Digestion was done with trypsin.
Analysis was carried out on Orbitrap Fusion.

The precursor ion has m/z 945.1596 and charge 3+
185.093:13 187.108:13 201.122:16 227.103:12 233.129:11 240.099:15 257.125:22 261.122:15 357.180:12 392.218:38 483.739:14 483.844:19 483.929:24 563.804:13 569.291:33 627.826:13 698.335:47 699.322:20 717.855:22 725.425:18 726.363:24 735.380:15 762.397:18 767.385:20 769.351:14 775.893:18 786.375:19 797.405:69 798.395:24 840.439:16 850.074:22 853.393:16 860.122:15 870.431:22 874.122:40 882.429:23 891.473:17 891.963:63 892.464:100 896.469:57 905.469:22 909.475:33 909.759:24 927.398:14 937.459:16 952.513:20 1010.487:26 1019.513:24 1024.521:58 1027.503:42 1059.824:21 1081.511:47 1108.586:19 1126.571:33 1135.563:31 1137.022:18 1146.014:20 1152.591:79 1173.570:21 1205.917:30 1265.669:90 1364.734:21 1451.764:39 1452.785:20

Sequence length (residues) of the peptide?
It contains 25 residues.

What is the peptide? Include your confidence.
QKQQSADLQVQQSVLQQVVESSTFK (0.99)

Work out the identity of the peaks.
187.108 -> int SV; 257.125 -> int QQ; 563.804 -> b10++; 569.291 -> y5; 627.826 -> b11++; 698.335 -> y6; 726.363 -> b13-H2O++; 735.380 -> b13++; 769.351 -> b7-NH3; 775.893 -> b14-H2O++; 786.375 -> b7; 797.405 -> y7; 882.429 -> b8-NH3; 896.469 -> y8; 905.469 -> b16++; 1010.487 -> b9-NH3; 1024.521 -> y9; 1027.503 -> b9; 1108.586 -> b10-H2O; 1126.571 -> b10; 1135.563 -> y10-NH3; 1152.591 -> y10; 1265.669 -> y11; 1364.734 -> y12; 1451.764 -> y13

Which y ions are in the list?
y5, y6, y7, y8, y9, y10, y11, y12 and y13.

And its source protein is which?
peptidylprolyl isomerase (tig, A0AA41FBX0, Enterocloster citroniae), residues 196 to 220.